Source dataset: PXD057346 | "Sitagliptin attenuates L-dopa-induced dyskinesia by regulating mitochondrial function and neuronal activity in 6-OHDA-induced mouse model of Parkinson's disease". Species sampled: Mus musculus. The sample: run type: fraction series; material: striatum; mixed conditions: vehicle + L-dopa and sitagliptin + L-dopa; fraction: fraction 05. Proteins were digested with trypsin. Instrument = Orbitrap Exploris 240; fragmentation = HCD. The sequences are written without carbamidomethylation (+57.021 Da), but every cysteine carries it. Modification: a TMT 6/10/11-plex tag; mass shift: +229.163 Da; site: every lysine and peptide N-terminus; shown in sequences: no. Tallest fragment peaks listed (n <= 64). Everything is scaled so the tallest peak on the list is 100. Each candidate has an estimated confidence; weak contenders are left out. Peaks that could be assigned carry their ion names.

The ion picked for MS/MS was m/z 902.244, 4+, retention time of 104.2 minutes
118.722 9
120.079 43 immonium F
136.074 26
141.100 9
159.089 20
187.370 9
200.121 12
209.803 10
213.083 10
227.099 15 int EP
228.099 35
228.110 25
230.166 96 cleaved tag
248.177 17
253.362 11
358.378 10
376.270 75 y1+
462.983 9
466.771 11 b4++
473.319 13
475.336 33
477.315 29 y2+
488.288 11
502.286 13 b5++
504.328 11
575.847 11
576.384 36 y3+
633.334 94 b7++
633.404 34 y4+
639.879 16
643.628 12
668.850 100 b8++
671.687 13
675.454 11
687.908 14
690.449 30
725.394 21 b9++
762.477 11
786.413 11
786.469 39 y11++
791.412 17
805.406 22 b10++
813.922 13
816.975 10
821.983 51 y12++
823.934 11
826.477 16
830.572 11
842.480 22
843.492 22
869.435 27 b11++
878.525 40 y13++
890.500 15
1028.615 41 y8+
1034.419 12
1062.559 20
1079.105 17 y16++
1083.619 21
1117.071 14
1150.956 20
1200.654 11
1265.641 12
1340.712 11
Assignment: SKEEAFDAICQLIAGKEPANIGVTK (confidence 0.90)
Monoisotopic mass: 3605.0310 Da; Explained intensity: 55%; Backbone bonds with an ion: 15 of 24; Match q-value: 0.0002; Protein match: Tubulin polymerization-promoting protein family member 3 (Tppp3, Q9CRB6); Location: 91-115; Protein's organism: Mus musculus; Neutral mass: 3604.947 Da; Order taken from the database: S1-E4, F6-D7, G15-E17, P18-I21